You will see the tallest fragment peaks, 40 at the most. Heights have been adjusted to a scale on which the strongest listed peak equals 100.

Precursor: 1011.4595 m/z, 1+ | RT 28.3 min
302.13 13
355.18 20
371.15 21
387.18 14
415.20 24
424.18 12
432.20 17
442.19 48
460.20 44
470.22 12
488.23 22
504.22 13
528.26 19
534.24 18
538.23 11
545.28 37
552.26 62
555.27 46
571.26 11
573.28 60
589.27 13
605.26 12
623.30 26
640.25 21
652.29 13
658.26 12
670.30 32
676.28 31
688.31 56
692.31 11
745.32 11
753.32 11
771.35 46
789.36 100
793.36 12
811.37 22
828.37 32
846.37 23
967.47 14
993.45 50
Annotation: [(552.26, "y5"), (623.30, "y6"), (811.37, "y8"), (302.13, "b3"), (460.20, "b5"), (573.28, "b6"), (688.31, "b7"), (789.36, "b8"), (846.37, "b9"), (534.24, "y5-18"), (692.31, "y7-18"), (793.36, "y8-18"), (442.19, "b5-18"), (555.27, "b6-18"), (670.30, "b7-18"), (771.35, "b8-18"), (828.37, "b9-18"), (993.45, "parent-18"), (387.18, "int(SALD)")]
Plausible peptides:
* AETSALDTGF: almost certain, 99%
Mods: none
Formula: C43H66N10O18
Cleavages seen: 8 of 9
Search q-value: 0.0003
Source protein: Pro-interleukin-16 (IL16, Q14005)
Precursor neutral mass: 1010.452 Da

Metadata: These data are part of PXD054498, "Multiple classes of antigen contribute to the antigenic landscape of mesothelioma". The sample derives from Homo sapiens. Experimental condition: material: pleural effusion cells; clinical group: epithelioid malignant pleural mesothelioma; extract: HLA class I peptides (W6/32 immunoprecipitation). The spectra come from peptides that were not subjected to protease digestion. The instrument was Bruker Daltonics timsTOF series.